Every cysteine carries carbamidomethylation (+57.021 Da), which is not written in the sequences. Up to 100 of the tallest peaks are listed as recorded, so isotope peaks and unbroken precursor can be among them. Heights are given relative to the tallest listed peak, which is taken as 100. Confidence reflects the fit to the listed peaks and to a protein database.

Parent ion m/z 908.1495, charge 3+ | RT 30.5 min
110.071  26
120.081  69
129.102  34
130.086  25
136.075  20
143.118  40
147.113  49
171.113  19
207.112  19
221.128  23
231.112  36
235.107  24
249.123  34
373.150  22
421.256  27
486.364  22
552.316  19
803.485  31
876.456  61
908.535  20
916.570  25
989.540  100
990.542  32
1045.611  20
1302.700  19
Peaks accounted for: 110.07 Imm-H, 129.10 y1-H2O, 130.09 y1-NH3, 147.11 y1, 421.26 b4, 486.36 y4, 803.49 y7, 876.46 b9, 916.57 y8, 989.54 b10, 990.54 b10 isotope, 1045.61 y9, 1302.70 b13
Top candidate: AIVHPATGEILAECNTELTTDLLIK (0.90)
Formula: C119H200N30O40S; Precursor error: +0.3 ppm; Intensity explained: 58%; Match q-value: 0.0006; Precursor neutral mass: 2721.427 Da; Residues the ladder does not order: A1-H4, P5-E9, L11-E13, C14-T16, T19-D21

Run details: The sample: material: biological traces on historical clothing; extract: SDS-PAGE single band, trypsin digest. Enzymatic digestion was performed using trypsin. Mass spectrometer used: Orbitrap Astral.